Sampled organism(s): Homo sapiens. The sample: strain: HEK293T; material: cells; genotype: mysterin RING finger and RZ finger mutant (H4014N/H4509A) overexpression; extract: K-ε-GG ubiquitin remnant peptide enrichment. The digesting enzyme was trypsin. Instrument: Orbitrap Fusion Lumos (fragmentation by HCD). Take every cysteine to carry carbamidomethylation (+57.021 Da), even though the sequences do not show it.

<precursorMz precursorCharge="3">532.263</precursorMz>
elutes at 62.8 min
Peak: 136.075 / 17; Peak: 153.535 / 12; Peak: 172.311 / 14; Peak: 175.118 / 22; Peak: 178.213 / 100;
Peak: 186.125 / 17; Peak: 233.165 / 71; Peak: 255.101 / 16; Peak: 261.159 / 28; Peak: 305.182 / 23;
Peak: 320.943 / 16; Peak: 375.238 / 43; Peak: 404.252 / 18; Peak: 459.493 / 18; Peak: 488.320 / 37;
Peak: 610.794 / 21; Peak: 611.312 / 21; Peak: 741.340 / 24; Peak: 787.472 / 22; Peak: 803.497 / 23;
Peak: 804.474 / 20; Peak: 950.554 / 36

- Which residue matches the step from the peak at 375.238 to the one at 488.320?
  The residue mass of leucine or isoleucine (L/I) is 113.084, which matches the gap of 113.082.

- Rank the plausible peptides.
  LFDDDDSGK[GG]ISLR
Probability correct: 0.99

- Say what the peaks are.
  233.165 a2, 375.238 y3, 488.320 y4, 261.159 b2, 741.340 y12^2, 175.118 y1, 787.472 y6

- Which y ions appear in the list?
  y1, y3, y4, y6 and y12.